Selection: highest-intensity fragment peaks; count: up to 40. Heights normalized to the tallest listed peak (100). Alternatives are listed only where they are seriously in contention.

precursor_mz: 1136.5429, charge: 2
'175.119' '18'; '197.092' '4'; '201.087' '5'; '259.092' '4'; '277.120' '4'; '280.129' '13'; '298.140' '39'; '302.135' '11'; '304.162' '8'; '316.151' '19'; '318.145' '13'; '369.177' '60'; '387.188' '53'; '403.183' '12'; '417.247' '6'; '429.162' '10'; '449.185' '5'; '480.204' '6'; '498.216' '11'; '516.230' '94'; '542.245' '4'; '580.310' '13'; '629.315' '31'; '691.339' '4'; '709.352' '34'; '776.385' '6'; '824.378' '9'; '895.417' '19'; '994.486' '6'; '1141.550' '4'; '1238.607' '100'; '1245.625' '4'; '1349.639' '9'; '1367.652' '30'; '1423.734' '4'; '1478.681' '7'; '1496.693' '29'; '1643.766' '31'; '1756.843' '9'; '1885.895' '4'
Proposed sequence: (ac)-ATTAELFEEPFVADEYIER
Assignment confidence: 0.99
Close rivals: none in contention
Mods: acetylation on the N-terminus | Chemical formula: C103H150N22O36 | Calculated monoisotopic mass: 2271.0583 Da | Matched intensity: 92% | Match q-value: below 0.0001 | Source protein: Exocyst complex component 5 (Exoc5, Q3TPX4) | Residues: 2-20 | Organism: Mus musculus | Order not shown by the fragments: A1-T3
Annotated peaks:
'175.119' '18' [y1]; '197.092' '4' [b2-H2O]; '201.087' '5' [AE internal]; '259.092' '4' [EE internal]; '277.120' '4' [FE internal]; '280.129' '13' [unknown]; '298.140' '39' [b3-H2O]; '302.135' '11' [TAE internal]; '304.162' '8' [y2]; '316.151' '19' [b3]; '318.145' '13' [unknown]; '369.177' '60' [b4-H2O]; '387.188' '53' [b4]; '403.183' '12' [TTAE internal]; '417.247' '6' [y3]; '429.162' '10' [unknown]; '449.185' '5' [unknown]; '480.204' '6' [unknown]; '498.216' '11' [b5-H2O]; '516.230' '94' [b5]; '542.245' '4' [unknown]; '580.310' '13' [y4]; '629.315' '31' [b6]; '691.339' '4' [y5-H2O]; '709.352' '34' [y5]; '776.385' '6' [b7]; '824.378' '9' [y6]; '895.417' '19' [y7]; '994.486' '6' [y8]; '1141.550' '4' [y9]; '1238.607' '100' [y10]; '1245.625' '4' [unknown]; '1349.639' '9' [y11-H2O]; '1367.652' '30' [y11]; '1423.734' '4' [unknown]; '1478.681' '7' [y12-H2O]; '1496.693' '29' [y12]; '1643.766' '31' [y13]; '1756.843' '9' [y14]; '1885.895' '4' [y15]

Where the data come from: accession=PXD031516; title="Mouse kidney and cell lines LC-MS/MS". The sample was sourced from Mus musculus. The sample: genotype: wild type. The proteins had been digested by trypsin. How were the ions fragmented? By HCD.